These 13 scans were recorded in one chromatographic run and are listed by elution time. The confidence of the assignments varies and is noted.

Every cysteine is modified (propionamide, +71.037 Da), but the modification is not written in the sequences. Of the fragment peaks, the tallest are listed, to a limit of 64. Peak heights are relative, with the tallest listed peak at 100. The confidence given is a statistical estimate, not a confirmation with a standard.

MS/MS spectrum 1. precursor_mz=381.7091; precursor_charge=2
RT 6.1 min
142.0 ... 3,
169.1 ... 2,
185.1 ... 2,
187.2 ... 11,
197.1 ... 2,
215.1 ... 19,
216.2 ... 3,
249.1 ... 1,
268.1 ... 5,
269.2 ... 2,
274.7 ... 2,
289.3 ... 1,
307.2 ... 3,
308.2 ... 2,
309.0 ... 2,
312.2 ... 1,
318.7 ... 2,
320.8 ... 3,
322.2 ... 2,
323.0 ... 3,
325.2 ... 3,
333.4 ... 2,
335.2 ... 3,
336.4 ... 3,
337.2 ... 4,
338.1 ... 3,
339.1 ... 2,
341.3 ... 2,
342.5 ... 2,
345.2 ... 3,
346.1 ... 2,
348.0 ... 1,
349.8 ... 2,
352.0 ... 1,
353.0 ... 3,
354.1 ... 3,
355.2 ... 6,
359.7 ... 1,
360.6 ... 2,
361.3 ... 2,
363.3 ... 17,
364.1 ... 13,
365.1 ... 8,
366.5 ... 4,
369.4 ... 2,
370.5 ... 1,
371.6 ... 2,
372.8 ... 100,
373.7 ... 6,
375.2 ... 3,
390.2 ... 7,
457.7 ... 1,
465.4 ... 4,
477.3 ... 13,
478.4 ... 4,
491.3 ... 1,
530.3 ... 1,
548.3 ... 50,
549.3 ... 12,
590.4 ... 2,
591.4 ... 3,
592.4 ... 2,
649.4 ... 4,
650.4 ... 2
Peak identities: 390.2 is y(4), 477.3 is y(5) +S, 548.3 is y(6) +A, 649.4 is y(7) +T, 215.1 is b(2) +LT, 197.1 is b(2)-H2O, 268.1 is b(3)-H2O, 355.2 is b(4)-H2O, 187.2 is a(2), 345.2 is a(4), 372.8 is prec-H2O²⁺, 478.4 is y(5) iso1, 549.3 is y(6) iso1, 650.4 is y(7) iso1
ID: LTASGGTR (prob. 90%)
Modifications: none; Mass error: +0.6 ppm; Explained intensity: 61%

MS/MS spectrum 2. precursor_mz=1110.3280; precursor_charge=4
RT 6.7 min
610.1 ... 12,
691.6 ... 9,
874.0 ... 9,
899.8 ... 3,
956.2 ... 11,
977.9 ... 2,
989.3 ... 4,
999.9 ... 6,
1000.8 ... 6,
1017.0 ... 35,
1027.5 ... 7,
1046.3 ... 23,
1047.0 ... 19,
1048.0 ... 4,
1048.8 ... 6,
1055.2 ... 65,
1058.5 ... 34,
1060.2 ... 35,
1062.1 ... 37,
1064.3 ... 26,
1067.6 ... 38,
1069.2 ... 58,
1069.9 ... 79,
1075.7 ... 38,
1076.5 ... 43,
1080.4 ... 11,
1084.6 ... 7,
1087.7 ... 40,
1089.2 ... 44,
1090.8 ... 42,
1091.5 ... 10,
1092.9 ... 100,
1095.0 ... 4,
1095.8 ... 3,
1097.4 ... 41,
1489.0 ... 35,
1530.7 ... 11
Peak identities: none made
ID: no reliable match

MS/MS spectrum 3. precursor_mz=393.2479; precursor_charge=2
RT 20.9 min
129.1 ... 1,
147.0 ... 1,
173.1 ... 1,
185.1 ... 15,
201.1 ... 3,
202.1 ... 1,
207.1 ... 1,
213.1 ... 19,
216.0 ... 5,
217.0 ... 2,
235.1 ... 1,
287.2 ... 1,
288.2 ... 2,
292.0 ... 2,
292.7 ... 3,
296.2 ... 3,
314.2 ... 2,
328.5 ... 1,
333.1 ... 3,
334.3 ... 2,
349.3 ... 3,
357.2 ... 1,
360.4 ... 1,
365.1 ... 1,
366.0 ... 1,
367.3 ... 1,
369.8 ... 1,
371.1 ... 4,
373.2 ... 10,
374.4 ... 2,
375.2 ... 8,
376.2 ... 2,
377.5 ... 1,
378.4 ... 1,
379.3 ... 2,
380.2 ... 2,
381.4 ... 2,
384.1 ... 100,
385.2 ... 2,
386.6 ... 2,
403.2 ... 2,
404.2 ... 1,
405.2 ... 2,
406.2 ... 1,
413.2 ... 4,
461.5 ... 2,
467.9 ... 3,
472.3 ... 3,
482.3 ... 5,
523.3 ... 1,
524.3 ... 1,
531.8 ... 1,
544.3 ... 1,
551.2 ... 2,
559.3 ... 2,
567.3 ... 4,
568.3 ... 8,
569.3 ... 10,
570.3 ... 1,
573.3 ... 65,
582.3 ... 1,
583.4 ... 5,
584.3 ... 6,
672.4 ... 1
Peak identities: 373.2 is y(3) +PTR, 472.3 is y(4) +V, 573.3 is y(5) +T, 213.1 is b(2) +IV, 314.2 is b(3) +T, 413.2 is b(4) +V, 296.2 is b(3)-H2O, 185.1 is a(2), 482.3 is a(5), 583.4 is a(6), 384.1 is prec-H2O²⁺
ID: IVTVPTR (prob. 35%) / anything else (prob. 65%)

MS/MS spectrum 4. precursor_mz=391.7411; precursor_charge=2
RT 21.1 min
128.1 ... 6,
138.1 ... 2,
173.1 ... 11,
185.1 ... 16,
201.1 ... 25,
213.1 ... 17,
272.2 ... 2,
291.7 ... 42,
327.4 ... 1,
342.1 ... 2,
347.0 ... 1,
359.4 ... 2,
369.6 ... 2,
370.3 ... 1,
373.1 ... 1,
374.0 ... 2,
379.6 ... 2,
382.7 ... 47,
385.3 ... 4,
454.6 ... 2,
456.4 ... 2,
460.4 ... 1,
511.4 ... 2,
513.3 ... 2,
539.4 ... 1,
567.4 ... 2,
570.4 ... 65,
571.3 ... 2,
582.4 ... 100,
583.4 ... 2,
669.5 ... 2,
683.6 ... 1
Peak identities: none made
ID: not identified

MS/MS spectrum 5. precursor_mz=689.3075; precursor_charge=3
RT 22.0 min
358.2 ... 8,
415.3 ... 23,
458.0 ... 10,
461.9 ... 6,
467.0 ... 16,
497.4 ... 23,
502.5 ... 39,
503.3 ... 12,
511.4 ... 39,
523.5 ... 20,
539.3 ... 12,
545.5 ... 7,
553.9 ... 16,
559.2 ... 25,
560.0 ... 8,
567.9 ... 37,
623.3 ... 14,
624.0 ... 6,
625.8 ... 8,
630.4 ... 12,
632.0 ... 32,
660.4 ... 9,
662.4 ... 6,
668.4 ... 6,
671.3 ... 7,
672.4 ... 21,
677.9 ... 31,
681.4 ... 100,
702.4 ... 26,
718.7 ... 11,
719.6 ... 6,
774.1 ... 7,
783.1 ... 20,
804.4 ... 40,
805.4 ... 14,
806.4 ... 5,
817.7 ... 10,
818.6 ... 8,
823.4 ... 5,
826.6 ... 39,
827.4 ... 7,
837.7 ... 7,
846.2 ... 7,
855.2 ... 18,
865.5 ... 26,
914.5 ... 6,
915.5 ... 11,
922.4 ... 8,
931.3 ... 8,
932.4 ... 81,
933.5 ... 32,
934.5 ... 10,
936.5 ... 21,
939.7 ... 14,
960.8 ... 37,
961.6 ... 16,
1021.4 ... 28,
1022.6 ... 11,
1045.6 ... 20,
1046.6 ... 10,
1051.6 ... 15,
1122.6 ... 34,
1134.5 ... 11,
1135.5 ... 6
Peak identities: none made
ID: no peptide assigned

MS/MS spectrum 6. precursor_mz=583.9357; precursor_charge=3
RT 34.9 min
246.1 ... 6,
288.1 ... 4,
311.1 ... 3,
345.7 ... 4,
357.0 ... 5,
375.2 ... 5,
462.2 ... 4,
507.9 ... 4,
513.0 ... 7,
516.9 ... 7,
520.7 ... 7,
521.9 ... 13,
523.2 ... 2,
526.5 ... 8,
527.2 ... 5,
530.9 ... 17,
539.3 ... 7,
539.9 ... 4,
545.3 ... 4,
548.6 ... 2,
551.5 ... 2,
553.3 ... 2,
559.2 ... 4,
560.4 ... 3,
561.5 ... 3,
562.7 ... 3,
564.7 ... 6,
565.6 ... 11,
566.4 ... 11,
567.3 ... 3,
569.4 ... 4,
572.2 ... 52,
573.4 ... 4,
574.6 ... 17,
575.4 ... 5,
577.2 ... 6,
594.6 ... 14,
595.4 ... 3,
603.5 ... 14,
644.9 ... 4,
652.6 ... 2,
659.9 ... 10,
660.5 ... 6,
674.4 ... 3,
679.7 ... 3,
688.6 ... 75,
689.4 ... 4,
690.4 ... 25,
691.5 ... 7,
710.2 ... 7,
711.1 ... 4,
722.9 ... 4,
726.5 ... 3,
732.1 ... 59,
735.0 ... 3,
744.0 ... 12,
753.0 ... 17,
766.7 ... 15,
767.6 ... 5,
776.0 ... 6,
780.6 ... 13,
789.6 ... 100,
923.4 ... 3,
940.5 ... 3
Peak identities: none made
ID: not identified

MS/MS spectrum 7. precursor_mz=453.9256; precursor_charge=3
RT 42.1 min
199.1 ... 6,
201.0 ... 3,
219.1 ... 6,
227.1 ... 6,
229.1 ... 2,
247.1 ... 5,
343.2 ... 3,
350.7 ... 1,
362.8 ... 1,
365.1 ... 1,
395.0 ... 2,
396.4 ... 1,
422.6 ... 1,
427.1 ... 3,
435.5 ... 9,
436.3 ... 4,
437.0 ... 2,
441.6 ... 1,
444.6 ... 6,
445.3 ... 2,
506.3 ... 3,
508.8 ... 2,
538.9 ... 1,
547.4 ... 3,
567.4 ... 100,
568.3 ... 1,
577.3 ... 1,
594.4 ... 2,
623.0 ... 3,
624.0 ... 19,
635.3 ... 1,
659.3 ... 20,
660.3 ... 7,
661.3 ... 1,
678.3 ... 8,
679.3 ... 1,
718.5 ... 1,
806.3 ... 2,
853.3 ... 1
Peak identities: none made
ID: no reliable match

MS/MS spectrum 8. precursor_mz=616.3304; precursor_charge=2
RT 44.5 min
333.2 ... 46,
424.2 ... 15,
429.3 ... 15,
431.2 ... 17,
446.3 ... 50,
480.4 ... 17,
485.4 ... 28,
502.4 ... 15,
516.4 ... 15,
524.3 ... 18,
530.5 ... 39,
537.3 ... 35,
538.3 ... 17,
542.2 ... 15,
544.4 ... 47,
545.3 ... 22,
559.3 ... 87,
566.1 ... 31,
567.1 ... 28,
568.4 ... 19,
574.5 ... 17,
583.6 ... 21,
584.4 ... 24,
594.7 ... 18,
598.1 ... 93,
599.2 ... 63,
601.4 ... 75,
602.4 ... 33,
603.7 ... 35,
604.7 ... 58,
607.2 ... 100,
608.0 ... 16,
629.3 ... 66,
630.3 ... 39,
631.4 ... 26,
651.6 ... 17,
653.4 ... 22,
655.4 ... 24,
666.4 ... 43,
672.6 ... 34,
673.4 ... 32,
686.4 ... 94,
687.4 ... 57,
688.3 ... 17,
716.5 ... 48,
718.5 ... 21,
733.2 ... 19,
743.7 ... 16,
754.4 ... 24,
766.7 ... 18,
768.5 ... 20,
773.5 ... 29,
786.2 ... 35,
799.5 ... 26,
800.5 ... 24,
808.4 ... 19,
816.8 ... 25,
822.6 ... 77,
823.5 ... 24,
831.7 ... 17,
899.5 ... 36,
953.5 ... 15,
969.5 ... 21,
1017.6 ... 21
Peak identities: 333.2 is y(3) +TGR, 446.3 is y(4) +I, 559.3 is y(5) +L, 672.6 is y(6) +I, 773.5 is y(7) +T, 1017.6 is y(9) +DE, 899.5 is b(8), 429.3 is y(4)-NH3, 542.2 is b(5)-H2O, 768.5 is b(7)-H2O, 431.2 is a(4), 655.4 is b(6)-H2O or y(6)-NH3, 607.2 is prec-H2O²⁺
ID: VDDETILITGR (prob. 95%)
Modifications: none; Mass error: +0.5 ppm; Explained intensity: 23%

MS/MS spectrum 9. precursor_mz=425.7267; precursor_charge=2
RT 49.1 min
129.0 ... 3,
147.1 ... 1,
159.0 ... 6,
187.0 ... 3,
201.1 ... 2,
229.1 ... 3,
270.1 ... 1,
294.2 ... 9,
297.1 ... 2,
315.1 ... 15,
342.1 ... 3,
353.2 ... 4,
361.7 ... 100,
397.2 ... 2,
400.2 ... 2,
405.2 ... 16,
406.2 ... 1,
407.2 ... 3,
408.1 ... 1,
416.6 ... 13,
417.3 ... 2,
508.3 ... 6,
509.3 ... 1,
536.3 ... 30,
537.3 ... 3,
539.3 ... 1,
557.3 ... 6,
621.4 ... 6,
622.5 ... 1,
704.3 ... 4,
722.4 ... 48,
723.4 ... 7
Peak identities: 147.1 is y(1) +K, 294.2 is y(2) +F, 536.3 is y(4) +LE, 722.4 is y(5) +W, 361.7 is y(5)²⁺, 129.0 is b(2) +GA, 315.1 is b(3) +W, 557.3 is b(5) +LE, 405.2 is y(3)-H2O, 297.1 is b(3)-H2O, 539.3 is b(5)-H2O, 400.2 is a(4), 416.6 is prec-H2O²⁺, 159.0 is W immonium, 537.3 is y(4) iso1, 723.4 is y(5) iso1
ID: GAWLEFK (prob. 90%)
Modifications: none; Mass error: +0.4 ppm; Explained intensity: 85%

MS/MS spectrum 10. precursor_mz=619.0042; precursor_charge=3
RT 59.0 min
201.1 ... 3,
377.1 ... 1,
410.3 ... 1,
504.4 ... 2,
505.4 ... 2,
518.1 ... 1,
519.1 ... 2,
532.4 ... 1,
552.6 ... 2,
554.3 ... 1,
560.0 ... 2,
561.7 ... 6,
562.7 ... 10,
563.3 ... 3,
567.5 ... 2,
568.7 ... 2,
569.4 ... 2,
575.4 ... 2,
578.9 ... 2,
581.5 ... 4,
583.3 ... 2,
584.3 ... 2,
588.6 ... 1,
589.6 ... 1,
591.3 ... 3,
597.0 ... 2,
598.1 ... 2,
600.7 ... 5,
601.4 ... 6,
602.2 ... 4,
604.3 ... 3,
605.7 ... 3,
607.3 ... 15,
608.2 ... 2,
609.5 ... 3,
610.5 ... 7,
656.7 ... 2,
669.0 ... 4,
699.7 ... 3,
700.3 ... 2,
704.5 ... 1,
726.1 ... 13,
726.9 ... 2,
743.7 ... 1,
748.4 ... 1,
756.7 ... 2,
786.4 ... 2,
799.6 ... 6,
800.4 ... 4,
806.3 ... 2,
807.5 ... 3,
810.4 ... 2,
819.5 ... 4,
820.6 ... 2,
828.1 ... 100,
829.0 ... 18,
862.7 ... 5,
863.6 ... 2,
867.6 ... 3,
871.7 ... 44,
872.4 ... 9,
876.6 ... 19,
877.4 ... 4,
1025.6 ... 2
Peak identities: 819.5 is y(8), 669.0 is y(13)²⁺, 726.1 is y(14)²⁺ +N, 799.6 is y(15)²⁺ +F, 828.1 is y(16)²⁺ +G, 871.7 is y(17)²⁺ +S, 581.5 is y(17)³⁺, 201.1 is b(2) +LS, 562.7 is b(11)²⁺, 605.7 is b(12)²⁺ +S, 820.6 is y(8) iso1
ID: LSGFNSIFAVSSIDAAKK (prob. 90%)
Modifications: none; Mass error: +1.1 ppm; Explained intensity: 52%

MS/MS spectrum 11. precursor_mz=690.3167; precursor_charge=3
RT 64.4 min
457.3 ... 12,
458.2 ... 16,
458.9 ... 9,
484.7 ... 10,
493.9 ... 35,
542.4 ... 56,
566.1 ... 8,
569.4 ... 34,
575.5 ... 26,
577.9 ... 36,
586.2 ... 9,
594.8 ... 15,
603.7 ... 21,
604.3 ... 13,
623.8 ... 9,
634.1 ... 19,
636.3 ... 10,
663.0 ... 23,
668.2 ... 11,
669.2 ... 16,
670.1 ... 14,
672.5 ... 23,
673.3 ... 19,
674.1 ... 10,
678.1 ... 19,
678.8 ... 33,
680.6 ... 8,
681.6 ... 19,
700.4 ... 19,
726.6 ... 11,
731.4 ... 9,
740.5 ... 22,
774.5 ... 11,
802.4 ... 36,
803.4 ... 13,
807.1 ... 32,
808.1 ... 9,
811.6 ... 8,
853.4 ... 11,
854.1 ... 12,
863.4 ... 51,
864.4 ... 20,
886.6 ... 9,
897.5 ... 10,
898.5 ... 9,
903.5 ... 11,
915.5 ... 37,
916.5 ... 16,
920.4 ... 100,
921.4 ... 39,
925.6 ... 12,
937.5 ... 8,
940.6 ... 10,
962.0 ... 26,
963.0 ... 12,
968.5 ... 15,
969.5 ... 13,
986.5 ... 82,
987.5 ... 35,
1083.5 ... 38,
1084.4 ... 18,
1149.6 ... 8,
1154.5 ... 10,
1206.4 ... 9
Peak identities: none made
ID: no confident match

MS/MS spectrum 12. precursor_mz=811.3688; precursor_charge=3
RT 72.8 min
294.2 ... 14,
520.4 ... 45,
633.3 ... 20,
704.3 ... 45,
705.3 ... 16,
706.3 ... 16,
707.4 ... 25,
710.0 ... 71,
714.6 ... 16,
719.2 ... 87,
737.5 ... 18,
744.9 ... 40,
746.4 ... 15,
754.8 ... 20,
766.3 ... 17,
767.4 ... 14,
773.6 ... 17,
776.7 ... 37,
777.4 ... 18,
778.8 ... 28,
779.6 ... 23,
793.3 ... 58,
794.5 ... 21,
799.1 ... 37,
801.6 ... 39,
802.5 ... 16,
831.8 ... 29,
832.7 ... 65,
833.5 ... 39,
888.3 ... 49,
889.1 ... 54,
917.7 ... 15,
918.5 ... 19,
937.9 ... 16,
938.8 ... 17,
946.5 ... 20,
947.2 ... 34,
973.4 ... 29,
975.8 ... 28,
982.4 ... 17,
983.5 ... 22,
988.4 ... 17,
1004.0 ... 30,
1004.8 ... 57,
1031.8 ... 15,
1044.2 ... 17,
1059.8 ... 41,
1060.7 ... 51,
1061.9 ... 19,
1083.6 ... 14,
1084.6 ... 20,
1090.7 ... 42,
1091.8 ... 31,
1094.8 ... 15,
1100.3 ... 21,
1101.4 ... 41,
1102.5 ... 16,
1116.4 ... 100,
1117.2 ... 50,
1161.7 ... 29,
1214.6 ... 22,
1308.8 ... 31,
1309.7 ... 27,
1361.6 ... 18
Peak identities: none made
ID: unknown

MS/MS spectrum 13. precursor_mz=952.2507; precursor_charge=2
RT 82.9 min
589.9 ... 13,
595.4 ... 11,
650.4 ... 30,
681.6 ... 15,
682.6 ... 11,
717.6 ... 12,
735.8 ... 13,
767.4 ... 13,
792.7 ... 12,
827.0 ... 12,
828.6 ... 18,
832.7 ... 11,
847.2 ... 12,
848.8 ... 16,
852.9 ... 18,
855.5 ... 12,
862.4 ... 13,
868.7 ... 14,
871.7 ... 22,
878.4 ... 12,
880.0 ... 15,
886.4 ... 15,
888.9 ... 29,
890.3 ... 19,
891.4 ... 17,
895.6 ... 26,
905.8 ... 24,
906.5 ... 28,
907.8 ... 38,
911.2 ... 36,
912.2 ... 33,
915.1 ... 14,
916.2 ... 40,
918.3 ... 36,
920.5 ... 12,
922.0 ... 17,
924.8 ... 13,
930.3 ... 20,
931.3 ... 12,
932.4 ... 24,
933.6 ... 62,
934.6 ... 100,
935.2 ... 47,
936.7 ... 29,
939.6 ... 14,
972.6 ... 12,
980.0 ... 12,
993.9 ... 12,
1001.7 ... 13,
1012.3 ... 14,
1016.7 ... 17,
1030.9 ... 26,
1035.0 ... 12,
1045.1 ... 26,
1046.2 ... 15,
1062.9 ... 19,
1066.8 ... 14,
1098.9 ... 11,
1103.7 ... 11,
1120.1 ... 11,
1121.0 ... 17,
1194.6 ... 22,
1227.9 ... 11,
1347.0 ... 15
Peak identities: none made
ID: unassigned

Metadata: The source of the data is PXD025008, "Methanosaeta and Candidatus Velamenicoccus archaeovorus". Sample details: run type: fraction series; organism: Methanosaeta and Candidatus Velamenicoccus archaeovorus (enrichment culture); material: cells; medium: methanogenic medium with limonene as carbon source; extract: 10 000 S pellet (10kS cells); fraction: gel slice 02. Proteins were proteolysed with trypsin. Fragmentation was carried out by CID, with LTQ Orbitrap Velos as the instrument. Fragment masses are of low resolution, good to about 0.5 m/z.